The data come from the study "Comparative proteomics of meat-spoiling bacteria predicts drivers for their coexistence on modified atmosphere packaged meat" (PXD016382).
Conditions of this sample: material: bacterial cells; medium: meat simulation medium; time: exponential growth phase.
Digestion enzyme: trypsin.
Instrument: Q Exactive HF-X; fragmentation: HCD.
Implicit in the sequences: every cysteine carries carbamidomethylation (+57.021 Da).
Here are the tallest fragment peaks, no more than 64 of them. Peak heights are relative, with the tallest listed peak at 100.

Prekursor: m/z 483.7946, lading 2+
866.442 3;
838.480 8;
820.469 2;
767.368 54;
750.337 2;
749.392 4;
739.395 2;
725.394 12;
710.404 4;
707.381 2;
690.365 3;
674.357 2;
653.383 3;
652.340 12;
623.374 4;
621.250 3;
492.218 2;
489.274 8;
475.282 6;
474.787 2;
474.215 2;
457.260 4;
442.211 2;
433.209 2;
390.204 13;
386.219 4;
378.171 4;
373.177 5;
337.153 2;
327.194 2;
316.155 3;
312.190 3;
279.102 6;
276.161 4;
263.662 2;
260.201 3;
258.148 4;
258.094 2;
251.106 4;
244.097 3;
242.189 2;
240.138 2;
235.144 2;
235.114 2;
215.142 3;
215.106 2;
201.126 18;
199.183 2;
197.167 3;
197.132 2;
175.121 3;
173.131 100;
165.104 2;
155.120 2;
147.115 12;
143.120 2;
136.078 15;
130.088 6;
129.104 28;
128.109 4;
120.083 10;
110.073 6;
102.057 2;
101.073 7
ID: KLSQSYLK (confidence 90%)
Modified residues: none
Elemental formula: C44H75N11O13
Error: +20.7 ppm
Backbone bonds with an ion: 4 of 7
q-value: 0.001
Protein match: RNA helicase (deaD, A0A1D2KMV1)
Location: 193-200
Taxon: Brochothrix thermosphacta
Matched peaks: 147.115 y_1+, 260.201 y_2+, 725.394 y_6+, 838.480 y_7+, 242.189 b_2+, 707.381 b_6+, 820.469 b_7+, 129.104 y_1-H2O+, 130.088 y_1-NH3+, 474.787 precursor-H2O++, 475.282 precursor-NH3++, 101.073 imm Q, 136.078 imm Y
Further peaks fit a co-eluting peptide: TVDYVNEK, 2+, precursor 484.25. Ions: 201.126 b_2+, 276.161 y_2+, 316.155 b_3+, 390.204 y_3+, 489.274 y_4+, 652.340 y_5+, 767.368 y_6+, 866.442 y_7+